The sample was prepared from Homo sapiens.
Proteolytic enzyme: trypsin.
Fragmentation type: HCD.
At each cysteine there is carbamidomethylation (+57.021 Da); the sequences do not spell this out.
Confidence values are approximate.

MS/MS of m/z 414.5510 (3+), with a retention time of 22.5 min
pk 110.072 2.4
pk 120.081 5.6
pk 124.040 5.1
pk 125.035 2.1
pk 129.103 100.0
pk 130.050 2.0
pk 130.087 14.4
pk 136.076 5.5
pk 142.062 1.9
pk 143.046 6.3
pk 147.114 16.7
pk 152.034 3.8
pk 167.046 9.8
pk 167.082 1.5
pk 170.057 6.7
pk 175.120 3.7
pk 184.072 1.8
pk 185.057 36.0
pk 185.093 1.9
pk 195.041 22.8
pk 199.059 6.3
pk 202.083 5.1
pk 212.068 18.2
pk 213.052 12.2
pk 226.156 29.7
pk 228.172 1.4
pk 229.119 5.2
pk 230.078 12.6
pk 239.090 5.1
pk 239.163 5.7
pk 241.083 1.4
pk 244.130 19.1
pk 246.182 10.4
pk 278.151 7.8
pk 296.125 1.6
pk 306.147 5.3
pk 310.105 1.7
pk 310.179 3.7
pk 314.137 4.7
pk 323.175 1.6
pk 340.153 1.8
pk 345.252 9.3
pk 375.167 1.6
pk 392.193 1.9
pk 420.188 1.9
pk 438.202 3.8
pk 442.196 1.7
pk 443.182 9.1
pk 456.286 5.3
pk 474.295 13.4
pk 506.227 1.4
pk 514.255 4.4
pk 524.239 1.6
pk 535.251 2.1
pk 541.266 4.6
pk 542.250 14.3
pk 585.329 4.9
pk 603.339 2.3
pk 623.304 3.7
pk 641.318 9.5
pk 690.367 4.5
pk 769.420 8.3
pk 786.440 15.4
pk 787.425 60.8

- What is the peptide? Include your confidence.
    DNPKPSQ(deam)EVVK: very high, 99%

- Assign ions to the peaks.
  129.10 y1-H2O, 787.43 y7, 212.07 b2-H2O, 147.11 y1, 130.09 y1-NH3, 542.25 internal-PSQ(deam)EV, 474.30 y4, 230.08 b2, 213.05 b2-NH3, 246.18 y2, 641.32 internal-PSQ(deam)EVV, 345.25 y3, 443.18 internal-PSQ(deam)E, 769.42 y7-H2O, 456.29 y4-H2O, 202.08 a2, 585.33 y5-H2O, 314.14 internal-PSQ(deam), 690.37 y6, 438.20 b4-NH3, 603.34 y5, 535.25 b5-NH3, 310.11 b3-NH3, 296.13 internal-PSQ(deam)-H2O, 228.17 y2-H2O

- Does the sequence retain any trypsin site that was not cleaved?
  No missed sites.

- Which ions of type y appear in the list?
  y1, y2, y3, y4, y5, y6 and y7.